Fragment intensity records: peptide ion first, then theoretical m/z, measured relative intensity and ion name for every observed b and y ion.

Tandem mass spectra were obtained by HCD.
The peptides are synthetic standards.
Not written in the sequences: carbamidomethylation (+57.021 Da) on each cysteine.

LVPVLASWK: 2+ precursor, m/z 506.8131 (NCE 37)
147.113 ... 15 "y1"
213.160 ... 18 "b2"
310.213 ... 19 "b3"
333.192 ... 23 "y2"
400.737 ... 34 "y7^2"
420.224 ... 31 "y3"
450.271 ... 6 "y8^2"
491.261 ... 31 "y4"
604.345 ... 100 "y5"
703.414 ... 42 "y6"
800.466 ... 47 "y7"

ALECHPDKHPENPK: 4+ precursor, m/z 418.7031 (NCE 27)
147.113 ... 4 "y1"
185.128 ... 26 "b2"
244.129 ... 1 "y4^2"
244.166 ... 14 "y2"
292.656 ... 41 "y5^2"
354.517 ... 9 "y9^3"
358.208 ... 7 "y3"
361.185 ... 30 "y6^2"
400.204 ... 10 "y10^3"
425.233 ... 39 "y7^2"
453.547 ... 34 "y11^3"
482.746 ... 4 "y8^2"
487.251 ... 6 "y4"
496.561 ... 93 "y12^3"
509.233 ... 4 "b13^3"
531.272 ... 74 "y9^2"
534.256 ... 91 "y13^3"
584.304 ... 100 "y5"
599.802 ... 31 "y10^2"
611.261 ... 1 "b5"
679.817 ... 26 "y11^2"
721.363 ... 11 "y6"
744.338 ... 9 "y12^2"
849.458 ... 1 "y7"
964.485 ... 3 "y8"
1061.537 ... 4 "y9"

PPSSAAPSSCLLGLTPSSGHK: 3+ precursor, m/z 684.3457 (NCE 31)
147.113 ... 16 "y1"
282.145 ... 4 "b3"
284.172 ... 4 "y2"
306.659 ... 10 "y6^2"
341.193 ... 3 "y3"
357.182 ... 8 "y7^2"
369.177 ... 3 "b4"
413.725 ... 2 "y8^2"
428.225 ... 4 "y4"
440.214 ... 6 "b5"
442.235 ... 7 "y9^2"
498.777 ... 9 "y10^2"
511.251 ... 32 "b6"
515.257 ... 5 "y5"
608.304 ... 5 "b7"
612.310 ... 71 "y6"
635.335 ... 3 "y12^2"
695.336 ... 15 "b8"
713.358 ... 54 "y7"
770.893 ... 3 "y15^2"
782.368 ... 11 "b9"
826.442 ... 23 "y8"
883.463 ... 100 "y9"
885.446 ... 3 "y18^2"
942.399 ... 43 "b10"
977.489 ... 7 "y20^2"
996.547 ... 30 "y10"
1055.483 ... 38 "b11"
1109.631 ... 4 "y11"
1168.567 ... 5 "b12"
1225.588 ... 11 "b13"

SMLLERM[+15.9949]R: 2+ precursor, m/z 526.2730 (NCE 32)
175.119 ... 50 "y1"
219.080 ... 100 "b2"
332.164 ... 50 "b3"
730.392 ... 12 "b6"

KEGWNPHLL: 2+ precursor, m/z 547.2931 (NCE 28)
132.102 ... 2 "y1"
245.186 ... 22 "y2"
258.145 ... 6 "b2"
315.166 ... 1 "b3"
382.245 ... 11 "y3"
425.204 ... 100 "b7^2"
479.298 ... 32 "y4"
481.746 ... 52 "b8^2"
501.246 ... 3 "b4"
593.341 ... 5 "y5"
615.289 ... 14 "b5"
712.341 ... 15 "b6"
779.420 ... 2 "y6"
836.441 ... 29 "y7"
849.400 ... 47 "b7"
965.484 ... 29 "y8"

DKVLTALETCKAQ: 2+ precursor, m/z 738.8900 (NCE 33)
147.076 ... 22 "y1"
218.114 ... 18 "y2"
244.129 ... 99 "b2"
343.198 ... 100 "b3"
346.208 ... 39 "y3"
456.282 ... 30 "b4"
506.239 ... 24 "y4"
557.329 ... 8 "b5"
607.287 ... 25 "y5"
628.366 ... 10 "b6"
665.855 ... 3 "b12^2"
681.376 ... 2 "y12^2"
736.329 ... 15 "y6"
741.451 ... 5 "b7"
849.413 ... 14 "y7"
870.493 ... 3 "b8"
920.451 ... 15 "y8"
971.541 ... 3 "b9"
1021.498 ... 20 "y9"
1131.571 ... 1 "b10"
1134.582 ... 13 "y10"
1233.651 ... 1 "y11"

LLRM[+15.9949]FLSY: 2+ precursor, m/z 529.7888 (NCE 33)
182.081 ... 100 "y1"
227.175 ... 5 "b2"
269.113 ... 72 "y2"
339.194 ... 8 "b5^2"
383.277 ... 7 "b3"
439.252 ... 11 "b7^2"
530.312 ... 8 "b4"
677.380 ... 42 "b5"
790.464 ... 48 "b6"
832.402 ... 9 "y6"
877.496 ... 29 "b7"
945.486 ... 4 "y7"

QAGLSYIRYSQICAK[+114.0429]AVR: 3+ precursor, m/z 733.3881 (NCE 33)
175.119 ... 18 "y1"
200.103 ... 11 "b2"
257.124 ... 7 "b3"
274.187 ... 4 "y2"
345.224 ... 7 "y3"
409.719 ... 2 "y6^2"
466.261 ... 3 "y7^2"
587.362 ... 8 "y4"
658.399 ... 16 "y5"
733.388 ... 44 "b7"
789.930 ... 19 "y12^2"
818.430 ... 40 "y6"
871.462 ... 31 "y13^2"
914.978 ... 94 "y14^2"
931.514 ... 14 "y7"
971.520 ... 14 "y15^2"
1000.031 ... 100 "y16^2"
1012.523 ... 3 "b17^2"
1035.549 ... 26 "y17^2"
1059.573 ... 5 "y8"
1139.584 ... 2 "b10"
1146.605 ... 6 "y9"
1309.668 ... 6 "y10"

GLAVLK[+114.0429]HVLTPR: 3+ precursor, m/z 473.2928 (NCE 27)
171.113 ... 23 "b2"
242.150 ... 13 "b3"
272.172 ... 5 "y2"
341.218 ... 2 "b4"
361.719 ... 3 "y6^2"
373.219 ... 9 "y3"
417.253 ... 2 "b7^2"
482.788 ... 17 "y7^2"
486.303 ... 10 "y4"
539.330 ... 42 "y8^2"
585.372 ... 7 "y5"
588.864 ... 40 "y9^2"
624.383 ... 100 "y10^2"
722.431 ... 14 "y6"
964.569 ... 3 "y7"
1077.653 ... 2 "y8"

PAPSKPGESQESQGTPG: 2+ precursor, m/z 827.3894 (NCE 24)
169.097 ... 6 "b2"
173.092 ... 45 "y2"
274.140 ... 14 "y3"
481.277 ... 14 "b5"
662.312 ... 8 "b13^2"
690.823 ... 7 "b14^2"
741.347 ... 100 "b15^2"
743.344 ... 58 "y15^2"
764.394 ... 4 "b8"
778.863 ... 7 "y16^2"
789.873 ... 3 "b16^2"
1108.527 ... 4 "b11"
1173.502 ... 19 "y12"
1323.618 ... 5 "b13"
1481.687 ... 27 "b15"

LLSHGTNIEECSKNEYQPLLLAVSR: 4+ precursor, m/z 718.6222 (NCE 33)
175.119 ... 26 "y1"
227.175 ... 10 "b2"
262.151 ... 8 "y2"
361.219 ... 16 "y3"
432.257 ... 55 "y4"
434.784 ... 17 "y8^2"
451.266 ... 6 "b4"
545.341 ... 85 "y5"
609.336 ... 9 "b6"
658.425 ... 91 "y6"
700.993 ... 5 "b18^3"
723.378 ... 29 "b7"
771.509 ... 17 "y7"
792.378 ... 7 "b14^2"
836.462 ... 31 "b8"
856.899 ... 34 "b15^2"
868.561 ... 100 "y8"
938.431 ... 17 "b16^2"
965.505 ... 21 "b9"
1002.460 ... 25 "b17^2"
1094.548 ... 12 "b10"
1254.578 ... 8 "b11"

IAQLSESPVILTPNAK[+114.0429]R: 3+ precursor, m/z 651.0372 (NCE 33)
175.119 ... 5 "y1"
185.128 ... 7 "b2"
313.187 ... 20 "b3"
350.198 ... 22 "y5^2"
400.722 ... 6 "y6^2"
426.271 ... 3 "b4"
488.294 ... 3 "y3"
513.303 ... 2 "b5"
602.337 ... 8 "y4"
611.867 ... 4 "y10^2"
642.346 ... 3 "b6"
655.383 ... 1 "y11^2"
699.390 ... 100 "y5"
729.378 ... 8 "b7"
800.437 ... 43 "y6"
826.430 ... 3 "b8"
913.521 ... 36 "y7"
925.499 ... 14 "b9"
1026.605 ... 15 "y8"
1038.583 ... 4 "b10"
1125.674 ... 3 "y9"
1222.727 ... 8 "y10"
1309.759 ... 2 "y11"